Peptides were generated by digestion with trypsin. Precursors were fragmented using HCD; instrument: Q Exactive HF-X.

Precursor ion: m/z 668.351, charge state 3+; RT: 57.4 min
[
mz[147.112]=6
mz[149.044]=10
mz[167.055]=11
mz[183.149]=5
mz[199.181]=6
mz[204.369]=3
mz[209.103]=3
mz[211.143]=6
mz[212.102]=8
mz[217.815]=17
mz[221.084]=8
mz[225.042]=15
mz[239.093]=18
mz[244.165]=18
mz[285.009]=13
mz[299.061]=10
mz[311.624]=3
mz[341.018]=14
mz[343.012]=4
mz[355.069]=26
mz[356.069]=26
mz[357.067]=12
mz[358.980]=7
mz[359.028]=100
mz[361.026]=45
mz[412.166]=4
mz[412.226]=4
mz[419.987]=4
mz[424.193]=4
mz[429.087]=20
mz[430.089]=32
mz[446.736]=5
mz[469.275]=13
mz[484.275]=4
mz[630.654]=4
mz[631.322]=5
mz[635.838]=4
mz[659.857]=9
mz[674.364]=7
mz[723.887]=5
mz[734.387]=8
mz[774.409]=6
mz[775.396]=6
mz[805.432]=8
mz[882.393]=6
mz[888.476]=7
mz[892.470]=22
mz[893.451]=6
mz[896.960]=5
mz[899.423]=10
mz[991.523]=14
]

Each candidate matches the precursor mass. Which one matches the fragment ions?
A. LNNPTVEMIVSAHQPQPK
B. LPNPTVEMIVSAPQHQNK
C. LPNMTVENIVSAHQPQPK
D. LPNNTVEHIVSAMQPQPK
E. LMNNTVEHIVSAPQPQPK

Choice C (LPNMTVENIVSAHQPQPK). Matches (b and y ions) = 10 for A, 3 for B, 14 for C, 5 for D and 3 for E.

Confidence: 0.99
Annotation: y1 = 147.112, y2 = 244.165, y4 = 469.275, y6 = 734.387, y7 = 805.432, y8 = 892.470, y8++ = 446.736, y9 = 991.523, y12++ = 674.364, y13++ = 723.887, y14++ = 774.409, y16++ = 896.960, y17+++ = 630.654, b2 = 211.143, b8 = 899.423, b8-NH3 = 882.393, a2 = 183.149, internal SAHQ = 424.193